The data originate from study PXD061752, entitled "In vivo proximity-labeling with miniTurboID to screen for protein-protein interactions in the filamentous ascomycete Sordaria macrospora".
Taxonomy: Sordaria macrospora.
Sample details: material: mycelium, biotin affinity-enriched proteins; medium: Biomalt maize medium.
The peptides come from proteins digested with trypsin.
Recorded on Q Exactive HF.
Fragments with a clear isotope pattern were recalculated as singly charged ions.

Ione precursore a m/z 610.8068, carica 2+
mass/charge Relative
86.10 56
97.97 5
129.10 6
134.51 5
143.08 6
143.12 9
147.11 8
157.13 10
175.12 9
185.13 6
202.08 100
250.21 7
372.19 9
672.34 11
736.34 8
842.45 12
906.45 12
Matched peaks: 175.12 (y1 +R); 736.34 (y6); 906.45 (y8 +GI); 202.08 (b2 +SN); 372.19 (b4 +IG); 672.34 (y6-CH4SO); 842.45 (y8-CH4SO); 157.13 (int(IA-CO)); 185.13 (int(IA)); 86.10 (imm. L/I)
Candidate: SNIGIAQTM[+15.9949]NR [99%]
Modifications: oxidation on M9
Chemical formula: C48H85N17O18S
Theoretical neutral mass: 1219.5979 Da
Matched intensity: 84%
Bond coverage: 5 of 10
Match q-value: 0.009
Protein's organism: Sordaria macrospora
Measured neutral mass: 1219.599 Da
Residues the ladder does not order: S1-N2, A6-N10